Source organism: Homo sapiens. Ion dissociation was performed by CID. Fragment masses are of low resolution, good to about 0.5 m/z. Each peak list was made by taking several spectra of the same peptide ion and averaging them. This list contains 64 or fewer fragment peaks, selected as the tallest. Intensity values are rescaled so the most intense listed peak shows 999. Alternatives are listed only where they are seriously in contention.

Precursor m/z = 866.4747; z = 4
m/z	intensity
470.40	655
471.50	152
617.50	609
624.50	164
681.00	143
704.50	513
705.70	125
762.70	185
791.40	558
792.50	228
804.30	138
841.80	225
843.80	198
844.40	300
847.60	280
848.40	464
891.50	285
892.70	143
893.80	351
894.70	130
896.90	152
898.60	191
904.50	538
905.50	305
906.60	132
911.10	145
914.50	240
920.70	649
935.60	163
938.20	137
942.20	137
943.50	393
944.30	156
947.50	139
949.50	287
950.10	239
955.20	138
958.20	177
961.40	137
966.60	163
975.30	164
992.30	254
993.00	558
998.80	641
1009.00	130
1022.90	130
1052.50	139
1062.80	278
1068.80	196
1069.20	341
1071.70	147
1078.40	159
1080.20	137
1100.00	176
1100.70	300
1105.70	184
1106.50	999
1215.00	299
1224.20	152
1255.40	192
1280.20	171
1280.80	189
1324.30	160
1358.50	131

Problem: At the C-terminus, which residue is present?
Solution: That is lysine (K).

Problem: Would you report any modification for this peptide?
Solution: Negative.

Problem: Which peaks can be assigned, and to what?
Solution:
470.40,y4
617.50,y5
704.50,y6
791.40,y7
904.50,y8
624.50,b11 2+
681.00,b12 2+
762.70,b13 2+
844.40,b14 2+
893.80,b15 2+
958.20,b16 2+
1022.90,b17 2+
1280.20,b22 2+
920.70,b24 3+
998.80,b26 3+
1106.50,b29 3+
471.50,y4 iso1
792.50,y7 iso1
905.50,y8 iso1

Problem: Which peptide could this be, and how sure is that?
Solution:
1. LSRADIHLVELLYYVEELDSSLISSFPLLK 0.99

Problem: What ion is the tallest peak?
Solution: At m/z 1106.50: b29 3+, corresponding to the first 29 residues (LSRADIHLVELLYYVEELDSSLISSFPLL), charge 3+.

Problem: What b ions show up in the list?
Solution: b11, b12, b13, b14, b15, b16, b17, b22, b24, b26 and b29.

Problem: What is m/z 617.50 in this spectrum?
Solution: m/z 617.50 represents y5, namely the last 5 residues (FPLLK), charge 1+.

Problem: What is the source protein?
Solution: Glutathione S-transferase A1 (GSTA1, P08263), residues 153 to 182 (shared; other genes: 1).